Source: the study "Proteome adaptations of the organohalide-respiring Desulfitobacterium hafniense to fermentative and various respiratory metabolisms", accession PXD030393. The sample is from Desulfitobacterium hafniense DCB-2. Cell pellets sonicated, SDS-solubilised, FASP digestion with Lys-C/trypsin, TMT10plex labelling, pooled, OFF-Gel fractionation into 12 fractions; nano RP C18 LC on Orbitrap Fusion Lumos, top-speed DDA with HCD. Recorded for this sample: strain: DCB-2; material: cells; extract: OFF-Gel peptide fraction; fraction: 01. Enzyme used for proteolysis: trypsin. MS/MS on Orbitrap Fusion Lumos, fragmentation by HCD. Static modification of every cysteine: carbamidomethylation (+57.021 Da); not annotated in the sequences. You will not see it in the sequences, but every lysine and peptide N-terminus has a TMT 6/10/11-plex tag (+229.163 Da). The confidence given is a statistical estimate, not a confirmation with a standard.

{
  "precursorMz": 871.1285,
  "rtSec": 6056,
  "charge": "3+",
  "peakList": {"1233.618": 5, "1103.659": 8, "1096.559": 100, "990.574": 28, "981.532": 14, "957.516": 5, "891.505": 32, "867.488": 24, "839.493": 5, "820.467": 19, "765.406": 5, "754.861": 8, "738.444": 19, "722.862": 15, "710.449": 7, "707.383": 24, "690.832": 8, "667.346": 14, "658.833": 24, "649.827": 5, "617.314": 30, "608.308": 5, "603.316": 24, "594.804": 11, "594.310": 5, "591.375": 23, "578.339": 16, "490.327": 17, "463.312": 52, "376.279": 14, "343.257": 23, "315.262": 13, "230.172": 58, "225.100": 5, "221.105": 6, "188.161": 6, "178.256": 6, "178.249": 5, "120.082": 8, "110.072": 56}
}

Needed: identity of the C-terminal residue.
Lysine (K).

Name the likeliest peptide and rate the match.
{"LFTFENDHM[Oxidation]QIVAIEDSK": "high"}

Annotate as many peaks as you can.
{"y1": 376.28, "y2": 463.31, "y3": 578.34, "y4": 707.38, "y5": 820.47, "y6": 891.51, "y7": 990.57, "y8": 1103.66, "b1": 343.26, "b2": 490.33, "b3": 591.38, "b4": 738.44, "b5": 867.49, "b6": 981.53, "b7": 1096.56, "b8": 1233.62, "b8(2+)": 617.31, "b9(2+)": 690.83, "b10(2+)": 754.86, "b8-18(2+)": 608.31, "a1": 315.26, "a4": 710.45, "a5": 839.49, "imm(H)": 110.07, "imm(F)": 120.08, "intact tag": 230.17}